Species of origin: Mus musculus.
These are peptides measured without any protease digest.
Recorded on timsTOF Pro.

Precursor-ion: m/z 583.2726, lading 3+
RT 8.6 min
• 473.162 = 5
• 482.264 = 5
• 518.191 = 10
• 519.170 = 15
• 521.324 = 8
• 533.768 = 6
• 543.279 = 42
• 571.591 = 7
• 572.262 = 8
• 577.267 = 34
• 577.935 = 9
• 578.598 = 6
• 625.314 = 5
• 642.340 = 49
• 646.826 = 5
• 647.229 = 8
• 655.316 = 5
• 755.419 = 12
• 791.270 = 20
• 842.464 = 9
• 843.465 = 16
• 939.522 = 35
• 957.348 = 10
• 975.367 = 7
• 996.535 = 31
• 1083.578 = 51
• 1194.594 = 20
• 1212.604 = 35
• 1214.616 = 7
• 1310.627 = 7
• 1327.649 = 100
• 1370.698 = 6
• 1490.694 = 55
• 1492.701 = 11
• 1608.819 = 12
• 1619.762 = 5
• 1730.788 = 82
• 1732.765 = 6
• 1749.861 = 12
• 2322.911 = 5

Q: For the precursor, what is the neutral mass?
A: Subtract 1.00728 from the m/z and multiply the result by 3: 1746.796 Da.

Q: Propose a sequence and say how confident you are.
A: QEYDESGPSIVHRKC
Reliability: 99%
Lower-ranked matches: none

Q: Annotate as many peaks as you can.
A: 1327.649 is y12, 1490.694 is y13, 1083.578 is y10, 642.340 is y5, 543.279 is y4, 939.522 is y8, 1212.604 is y11, 577.267 is prec-H2O+++, 996.535 is y9, 1194.594 is y11-H2O, 791.270 is b7-H2O, 519.170 is b4-NH3, 518.191 is b4-H2O, 842.464 is y7, 647.229 is b5-H2O, 975.367 is b9-H2O, 1310.627 is y12-NH3, 533.768 is y10-NH3++, 625.314 is y5-NH3, 1619.762 is y14, 655.316 is y12-H2O++

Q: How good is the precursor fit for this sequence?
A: m/z calculated: 583.2738. Resulting error: -2.0 ppm.

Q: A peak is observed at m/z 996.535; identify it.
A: The ion y9 accounts for m/z 996.535: the last 9 residues (GPSIVHRKC), charge 1+.

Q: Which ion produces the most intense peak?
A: m/z 1327.649 is y12: the last 12 residues (DESGPSIVHRKC), charge 1+.

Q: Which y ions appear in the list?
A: y4, y5, y7, y8, y9, y10, y11, y12, y13 and y14.